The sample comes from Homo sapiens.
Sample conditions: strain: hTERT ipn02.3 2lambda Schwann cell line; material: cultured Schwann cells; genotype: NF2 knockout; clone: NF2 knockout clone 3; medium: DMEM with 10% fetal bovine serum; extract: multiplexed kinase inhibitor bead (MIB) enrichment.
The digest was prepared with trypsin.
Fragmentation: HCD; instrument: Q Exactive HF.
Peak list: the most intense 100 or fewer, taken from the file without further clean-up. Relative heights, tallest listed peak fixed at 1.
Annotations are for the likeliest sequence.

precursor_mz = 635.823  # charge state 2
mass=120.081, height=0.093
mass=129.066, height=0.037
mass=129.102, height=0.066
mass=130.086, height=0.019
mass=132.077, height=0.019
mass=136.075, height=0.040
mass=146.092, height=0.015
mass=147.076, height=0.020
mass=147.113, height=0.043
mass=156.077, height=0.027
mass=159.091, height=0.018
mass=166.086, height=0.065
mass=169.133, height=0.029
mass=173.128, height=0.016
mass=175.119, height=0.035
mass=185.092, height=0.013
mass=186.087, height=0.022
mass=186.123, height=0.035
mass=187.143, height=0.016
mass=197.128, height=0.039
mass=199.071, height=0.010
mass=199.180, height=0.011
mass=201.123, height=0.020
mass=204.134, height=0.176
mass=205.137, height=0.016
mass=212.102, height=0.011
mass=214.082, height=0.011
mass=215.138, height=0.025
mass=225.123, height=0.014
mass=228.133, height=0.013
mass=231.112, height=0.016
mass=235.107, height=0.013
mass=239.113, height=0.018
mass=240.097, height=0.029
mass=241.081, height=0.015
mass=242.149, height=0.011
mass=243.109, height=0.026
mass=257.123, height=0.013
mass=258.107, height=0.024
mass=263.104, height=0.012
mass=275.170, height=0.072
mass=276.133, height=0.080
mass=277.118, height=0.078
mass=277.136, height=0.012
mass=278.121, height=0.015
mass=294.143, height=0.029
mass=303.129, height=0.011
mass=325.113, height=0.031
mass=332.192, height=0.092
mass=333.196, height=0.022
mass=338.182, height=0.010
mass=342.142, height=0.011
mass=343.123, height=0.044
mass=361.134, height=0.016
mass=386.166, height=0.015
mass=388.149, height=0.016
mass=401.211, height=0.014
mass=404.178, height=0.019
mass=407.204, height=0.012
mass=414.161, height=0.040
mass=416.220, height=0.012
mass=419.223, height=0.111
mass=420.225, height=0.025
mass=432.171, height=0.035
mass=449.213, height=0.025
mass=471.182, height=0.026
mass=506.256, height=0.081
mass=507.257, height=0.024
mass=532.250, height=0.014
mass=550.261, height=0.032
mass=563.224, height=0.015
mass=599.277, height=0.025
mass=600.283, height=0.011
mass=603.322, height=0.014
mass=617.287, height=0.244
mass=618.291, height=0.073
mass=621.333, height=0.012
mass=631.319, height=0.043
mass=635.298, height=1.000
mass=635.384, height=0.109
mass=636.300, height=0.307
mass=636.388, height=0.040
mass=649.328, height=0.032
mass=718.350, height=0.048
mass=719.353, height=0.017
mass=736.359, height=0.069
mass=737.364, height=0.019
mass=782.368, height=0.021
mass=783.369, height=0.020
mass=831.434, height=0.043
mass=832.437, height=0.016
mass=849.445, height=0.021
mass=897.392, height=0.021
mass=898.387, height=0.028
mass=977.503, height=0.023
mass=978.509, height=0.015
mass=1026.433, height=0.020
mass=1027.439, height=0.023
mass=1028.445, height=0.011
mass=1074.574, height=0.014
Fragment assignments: imm F = 120.08, y2-H2O = 276.13, y2-NH3 = 277.12, b7 = 736.36, y1 = 166.09, b7-H2O = 718.35, b6-H2O = 631.32, b8-H2O = 831.43, b6 = 649.33, b5 = 550.26, y2 = 294.14, b4 = 449.21, b9 = 977.50, b8 = 849.45, b7 iso1 = 737.36, b7-H2O iso1 = 719.35, b8-H2O iso1 = 832.44, y2-NH3 iso1 = 278.12, b9 iso1 = 978.51, b5-H2O = 532.25, a2 = 185.09, a6 = 621.33, b8-H2O^2+ = 416.22, y2-H2O iso1 = 277.14, internal VHT = 338.18
Hits:
1. DPVHTVSLQQF, 0.99
Chemical formula: C57H87N15O18 | Cleavages seen: 7 of 10 | Protein: Importin-11 (IPO11, Q9UI26) | Measured neutral mass: 1269.631 Da | Peptide ends: one end was not made by the enzyme | Residues the ladder does not order: D1-H4